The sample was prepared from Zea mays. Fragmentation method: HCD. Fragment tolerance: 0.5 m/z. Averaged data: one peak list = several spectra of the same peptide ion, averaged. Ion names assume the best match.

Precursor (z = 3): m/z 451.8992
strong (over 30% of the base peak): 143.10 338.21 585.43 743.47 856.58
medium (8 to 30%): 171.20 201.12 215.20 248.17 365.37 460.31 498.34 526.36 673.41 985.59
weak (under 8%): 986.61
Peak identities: 585.43 y5, 743.47 y7, 856.58 y8, 985.59 y9, 143.10 b2, 498.34 b5, 365.37 y3-H2O, 986.61 y9+i
Candidate peptides: {"AAEPEIASMAVHK": "90%"}
Chemical formula: C58H96N16O19S